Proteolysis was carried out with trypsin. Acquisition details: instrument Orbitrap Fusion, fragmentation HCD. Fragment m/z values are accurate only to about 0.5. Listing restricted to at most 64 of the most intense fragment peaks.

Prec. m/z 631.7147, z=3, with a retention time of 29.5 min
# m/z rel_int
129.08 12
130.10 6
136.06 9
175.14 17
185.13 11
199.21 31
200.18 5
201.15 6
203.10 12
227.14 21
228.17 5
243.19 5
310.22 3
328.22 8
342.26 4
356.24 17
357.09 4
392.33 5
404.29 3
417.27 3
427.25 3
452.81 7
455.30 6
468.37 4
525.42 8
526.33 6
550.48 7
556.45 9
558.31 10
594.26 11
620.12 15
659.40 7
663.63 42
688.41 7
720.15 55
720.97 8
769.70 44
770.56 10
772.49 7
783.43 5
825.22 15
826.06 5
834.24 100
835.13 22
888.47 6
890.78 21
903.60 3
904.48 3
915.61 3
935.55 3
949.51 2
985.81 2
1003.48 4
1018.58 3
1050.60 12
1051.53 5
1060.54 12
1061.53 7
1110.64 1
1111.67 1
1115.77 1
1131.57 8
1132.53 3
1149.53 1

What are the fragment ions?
{"175.14": "y1", "558.31": "y5", "783.43": "y7", "392.33": "y7(2+)", "620.12": "y11(2+)", "663.63": "y12(2+)", "720.15": "y13(2+)", "769.70": "y14(2+)", "834.24": "y15(2+)", "890.78": "y16(2+)", "594.26": "y16(3+)", "227.14": "b2", "356.24": "b3", "455.30": "b4", "1110.64": "b10", "342.26": "y3-H2O", "825.22": "y15-H2O(2+)", "659.40": "b12-H2O(2+)", "199.21": "a2", "427.25": "a4", "357.09": "b3 iso1"}

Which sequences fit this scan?
LLEVLSGERLPKPTKGR
P(correct): 0.99

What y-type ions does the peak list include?
y1, y5, y7, y11, y12, y13, y14, y15 and y16.

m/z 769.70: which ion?
The peak at m/z 769.70 is assigned to y14(2+), which represents the last 14 residues (VLSGERLPKPTKGR), charge 2+.